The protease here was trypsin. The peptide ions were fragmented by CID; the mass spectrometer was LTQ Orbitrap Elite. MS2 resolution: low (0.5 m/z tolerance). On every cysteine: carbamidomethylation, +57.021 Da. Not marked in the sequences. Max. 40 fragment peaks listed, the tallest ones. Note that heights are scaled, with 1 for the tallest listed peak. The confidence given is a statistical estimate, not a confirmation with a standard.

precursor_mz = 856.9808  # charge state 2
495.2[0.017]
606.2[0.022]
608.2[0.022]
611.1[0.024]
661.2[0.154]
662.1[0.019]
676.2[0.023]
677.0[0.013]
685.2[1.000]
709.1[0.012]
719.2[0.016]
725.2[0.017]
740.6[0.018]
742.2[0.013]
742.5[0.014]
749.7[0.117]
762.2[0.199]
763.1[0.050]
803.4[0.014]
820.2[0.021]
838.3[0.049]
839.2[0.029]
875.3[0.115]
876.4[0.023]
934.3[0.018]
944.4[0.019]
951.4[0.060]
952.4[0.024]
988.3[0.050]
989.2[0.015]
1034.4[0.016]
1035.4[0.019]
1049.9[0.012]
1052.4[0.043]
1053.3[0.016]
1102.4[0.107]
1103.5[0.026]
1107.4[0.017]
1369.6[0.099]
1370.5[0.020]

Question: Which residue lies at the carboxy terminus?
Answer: Arginine, i.e. R.

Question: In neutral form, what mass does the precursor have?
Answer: Subtract 1.00728 from the m/z and multiply the result by 2: 1711.947 Da.

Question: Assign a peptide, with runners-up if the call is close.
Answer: TLEPGLNLITPFIER, almost certain

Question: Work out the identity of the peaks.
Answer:
- 685.2: y12++
- 762.2: y6
- 661.2: y5
- 749.7: y13++
- 875.3: y7
- 1102.4: y9
- 1369.6: y12
- 951.4: b9
- 763.1: y6 isotope
- 988.3: y8
- 838.3: b8
- 1052.4: b10
- 839.2: b8 isotope
- 1103.5: y9 isotope
- 952.4: b9 isotope
- 611.1: b6
- 876.4: y7 isotope
- 676.2: y12-H2O++
- 608.2: y10++
- 820.2: b8-H2O
- 1370.5: y12 isotope
- 662.1: y5 isotope
- 725.2: b7
- 1053.3: b10 isotope
- 1034.4: b10-H2O
- 989.2: y8 isotope

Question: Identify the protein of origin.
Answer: Band 7 domain-containing protein (A4A59_14685, A0A154IL40, Rhizobium leguminosarum), residues 45 to 59; the same sequence is also encoded elsewhere (other genes: 16).

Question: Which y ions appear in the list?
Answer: y5, y6, y7, y8, y9, y10, y12 and y13.